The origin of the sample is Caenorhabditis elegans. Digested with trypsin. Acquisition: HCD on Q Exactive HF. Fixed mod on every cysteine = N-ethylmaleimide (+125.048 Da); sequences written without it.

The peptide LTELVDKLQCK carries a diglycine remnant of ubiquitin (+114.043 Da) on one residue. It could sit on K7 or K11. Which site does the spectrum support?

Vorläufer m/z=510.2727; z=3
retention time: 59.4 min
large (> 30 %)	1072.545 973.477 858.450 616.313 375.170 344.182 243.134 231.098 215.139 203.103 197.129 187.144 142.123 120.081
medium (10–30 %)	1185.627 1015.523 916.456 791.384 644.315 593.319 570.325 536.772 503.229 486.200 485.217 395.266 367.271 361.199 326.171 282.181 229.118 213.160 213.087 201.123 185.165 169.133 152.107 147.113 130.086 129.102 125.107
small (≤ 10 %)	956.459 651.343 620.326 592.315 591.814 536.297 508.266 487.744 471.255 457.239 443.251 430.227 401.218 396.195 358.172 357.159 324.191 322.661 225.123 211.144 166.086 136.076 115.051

Modification at K7 explains y2 at 375.170, y3 at 503.229 and y4 at 616.313; modification at K11 does not. Modified at K7: LTELVDK(gg)LQCK.

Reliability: secure
Labelled peaks: y1 147.113 | y2 375.170 | y3 503.229 | y4 616.313 | y5 858.450 | y6 973.477 | y7 1072.545 | y7^2+ 536.772 | y8 1185.627 | y8^2+ 593.319 | b2 215.139 | b3 344.182 | y1-18 129.102 | y1-17 130.086 | y2-18 357.159 | y3-18 485.217 | y3-17 486.200 | y6-17 956.459 | b2-18 197.129 | b3-18 326.171 | a2 187.144 | int. LV-28 185.165 | int. TE-28 203.103 | int. TE-18 213.087 | int. LV 213.160 | int. EL-18 225.123 | int. TE 231.098 | int. EL 243.134 | int. DK(gg) 358.172 | int. TELV 443.251 | int. VDK(gg) 457.239 | int. DK(gg)L 471.255 | int. LVDK(gg) 570.325